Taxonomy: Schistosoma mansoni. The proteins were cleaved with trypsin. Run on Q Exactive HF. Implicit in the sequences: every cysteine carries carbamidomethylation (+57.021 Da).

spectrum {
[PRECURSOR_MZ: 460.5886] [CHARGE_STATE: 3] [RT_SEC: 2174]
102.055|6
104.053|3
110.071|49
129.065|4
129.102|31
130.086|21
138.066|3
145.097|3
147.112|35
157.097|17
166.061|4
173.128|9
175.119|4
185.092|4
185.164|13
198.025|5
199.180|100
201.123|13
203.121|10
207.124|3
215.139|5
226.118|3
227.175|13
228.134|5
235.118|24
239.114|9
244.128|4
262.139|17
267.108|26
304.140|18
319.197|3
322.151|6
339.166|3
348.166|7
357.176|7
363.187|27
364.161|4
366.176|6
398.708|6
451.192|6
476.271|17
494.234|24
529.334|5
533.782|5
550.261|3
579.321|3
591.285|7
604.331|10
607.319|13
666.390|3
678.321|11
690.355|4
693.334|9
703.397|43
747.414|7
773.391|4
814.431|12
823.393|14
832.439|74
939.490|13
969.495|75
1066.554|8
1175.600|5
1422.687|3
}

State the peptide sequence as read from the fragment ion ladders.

Since the precursor at m/z 460.5886 has charge 3+, its neutral mass is 1378.744 Da.

Series: y; read from: C-terminus; start: water plus a proton (19.018):
y1 147.112: +128.094 = K
y2 262.139: +115.027 = D
y3 363.187: +101.048 = T
y4 476.271: +113.084 = L/I
y5 604.331: +128.060 = Q
y6 703.397: +99.066 = V
y7 832.439: +129.042 = E
y8 969.495: +137.056 = H
y9 1066.554: +97.059 = P
Interval from the last y ion to the full peptide (MH+): 313.20 = an open gap

So far the sequence reads [313.20 Da]PHEVQLTDK, with masses in place of the unread parts. Any L could be I.

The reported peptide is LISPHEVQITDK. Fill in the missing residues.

313.20: LIS, 313.200 by calculation
The whole peptide comes to 1378.746 Da, against 1378.744 measured.

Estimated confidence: confident
Identified fragments: 199.18: a2 | 969.50: y8 | 832.44: y7 | 110.07: H immonium | 703.40: y6 | 147.11: y1 | 129.10: y1-H2O | 363.19: y3 | 267.11: internal HE | 494.23: internal HEVQ | 235.12: internal PH | 130.09: y1-NH3 | 304.14: internal SPH-H2O | 476.27: y4 | 262.14: y2 | 157.10: internal SP-CO | 227.18: b2 | 201.12: internal IS | 814.43: y7-H2O | 604.33: y5 | 173.13: internal IS-CO | 239.11: internal HE-CO | 1066.55: y9 | 357.18: internal EVQ | 348.17: internal HEV-H2O | 591.29: internal PHEVQ | 322.15: internal SPH | 366.18: internal HEV | 451.19: internal SPHE | 102.06: E immonium | 215.14: internal IT | 533.78: y9++ | 228.13: internal VQ | 185.09: internal SP | 364.16: internal PHE | 244.13: y2-H2O | 339.17: internal EVQ-H2O | 207.12: internal PH-CO